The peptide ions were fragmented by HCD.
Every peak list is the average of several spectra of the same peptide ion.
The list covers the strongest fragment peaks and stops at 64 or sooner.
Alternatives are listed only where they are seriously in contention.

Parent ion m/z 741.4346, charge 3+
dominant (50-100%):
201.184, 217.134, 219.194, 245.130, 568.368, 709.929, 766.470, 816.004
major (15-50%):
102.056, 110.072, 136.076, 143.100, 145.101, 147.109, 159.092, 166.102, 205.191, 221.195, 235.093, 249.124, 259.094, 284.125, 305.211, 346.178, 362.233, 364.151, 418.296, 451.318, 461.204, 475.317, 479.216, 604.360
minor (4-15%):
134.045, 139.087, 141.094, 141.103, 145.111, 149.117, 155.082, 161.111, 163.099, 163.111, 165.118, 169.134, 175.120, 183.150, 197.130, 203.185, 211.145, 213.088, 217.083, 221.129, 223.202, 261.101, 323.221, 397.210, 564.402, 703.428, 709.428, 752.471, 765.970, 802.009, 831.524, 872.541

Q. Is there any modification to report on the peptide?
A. Yes, this peptide has an iTRAQ 8-plex tag on the N-terminus and an iTRAQ 8-plex tag on K5.

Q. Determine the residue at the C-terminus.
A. D (aspartate).

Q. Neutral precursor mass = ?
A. Taking the proton mass 1.00728 off the m/z and then multiplying by 3 gives 2221.282 Da.

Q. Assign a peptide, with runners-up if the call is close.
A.
1. (+304.21)-GIEVK(+304.21)PGEIVIPFTD	0.99

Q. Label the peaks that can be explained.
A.
* 134.045 = y1
* 235.093 = y2
* 479.216 = y4
* 362.233 = b1
* 475.317 = b2
* 604.360 = b3
* 703.428 = b4
* 568.368 = b5^2
* 709.929 = b8^2
* 766.470 = b9^2
* 816.004 = b10^2
* 872.541 = b11^2
* 217.083 = y2-H2O
* 364.151 = y3-H2O
* 461.204 = y4-H2O
* 284.125 = internal PGE
* 346.178 = internal PFT
* 397.210 = internal PGEI
* 102.056 = imm(E)
* 305.211 = tag ion